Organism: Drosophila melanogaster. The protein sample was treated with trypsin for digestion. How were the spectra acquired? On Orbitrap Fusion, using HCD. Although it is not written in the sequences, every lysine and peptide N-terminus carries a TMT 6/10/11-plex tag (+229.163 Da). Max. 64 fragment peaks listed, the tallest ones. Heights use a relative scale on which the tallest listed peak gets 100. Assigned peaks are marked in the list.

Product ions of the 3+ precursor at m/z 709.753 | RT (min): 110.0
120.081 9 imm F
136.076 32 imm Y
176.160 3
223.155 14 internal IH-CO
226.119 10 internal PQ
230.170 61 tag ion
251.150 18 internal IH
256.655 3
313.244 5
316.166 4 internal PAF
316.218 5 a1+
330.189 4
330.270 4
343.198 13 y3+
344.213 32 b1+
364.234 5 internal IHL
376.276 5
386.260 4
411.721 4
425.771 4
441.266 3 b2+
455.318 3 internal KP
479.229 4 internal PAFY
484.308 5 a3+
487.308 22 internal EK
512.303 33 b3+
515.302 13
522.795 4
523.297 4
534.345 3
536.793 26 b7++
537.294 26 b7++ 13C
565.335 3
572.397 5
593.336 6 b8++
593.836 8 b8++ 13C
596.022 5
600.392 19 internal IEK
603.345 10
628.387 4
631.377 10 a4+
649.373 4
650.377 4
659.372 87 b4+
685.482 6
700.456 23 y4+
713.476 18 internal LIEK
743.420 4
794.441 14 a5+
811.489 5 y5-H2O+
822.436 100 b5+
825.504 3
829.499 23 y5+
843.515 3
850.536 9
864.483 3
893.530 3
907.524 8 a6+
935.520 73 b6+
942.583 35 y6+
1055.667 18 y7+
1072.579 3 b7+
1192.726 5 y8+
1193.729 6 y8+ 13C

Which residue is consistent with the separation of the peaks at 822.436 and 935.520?
The two peaks differ by 113.084; this matches leucine or isoleucine (L/I), residue mass 113.084.

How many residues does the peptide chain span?
The peptide has 14 residues.

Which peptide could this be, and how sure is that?
NPAFYIHLIEKPQV
Match probability: 99%
Alternative assignments: none

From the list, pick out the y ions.
y3, y4, y5, y6, y7 and y8.

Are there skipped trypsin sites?
Missed sites: 0.